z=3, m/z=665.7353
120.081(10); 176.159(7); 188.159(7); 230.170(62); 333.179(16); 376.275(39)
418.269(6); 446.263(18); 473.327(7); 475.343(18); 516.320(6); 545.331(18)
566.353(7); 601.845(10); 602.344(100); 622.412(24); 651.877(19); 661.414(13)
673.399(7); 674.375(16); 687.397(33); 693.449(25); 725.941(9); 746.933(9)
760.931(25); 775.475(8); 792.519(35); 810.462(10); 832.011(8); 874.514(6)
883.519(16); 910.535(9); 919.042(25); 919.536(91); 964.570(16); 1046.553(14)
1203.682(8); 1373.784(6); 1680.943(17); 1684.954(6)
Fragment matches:
* 376.275 = y1 +K[+229.1629]
* 475.343 = y2 +V
* 622.412 = y3 +F
* 693.449 = y4 +A
* 792.519 = y5 +V
* 964.570 = y7 +GD
* 661.414 = y8^2+ +K[+229.1629]
* 725.941 = y9^2+ +E
* 775.475 = y10^2+ +V
* 832.011 = y11^2+ +L
* 333.179 = b1 +[+229.1629]-C
* 446.263 = b2 +L
* 545.331 = b3 +V
* 674.375 = b4 +E
* 516.320 = b5^2+ +K[+229.1629]
* 1203.682 = b7 +GD
* 602.344 = b7^2+
* 651.877 = b8^2+ +V
* 1373.784 = b9 +A
* 687.397 = b9^2+
* 760.931 = b10^2+ +F
* 810.462 = b11^2+ +V
* 418.269 = a2
* 120.081 = immonium F
* 230.170 = intact tag
Best match: [+229.1629]-CLVEK[+229.1629]GDVAFVK[+229.1629]
How sure: confident, 99%
Formula: C83[13C]12H158N17[15N]3O23S
Cleavages seen: 10 of 11
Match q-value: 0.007
Neutral mass: 1994.184 Da

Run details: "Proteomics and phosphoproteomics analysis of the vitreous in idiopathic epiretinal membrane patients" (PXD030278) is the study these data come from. The sample originates from Homo sapiens. Proteins were subjected to digestion with trypsin. Fragmentation was carried out by HCD, with Orbitrap Exploris 480 as the instrument.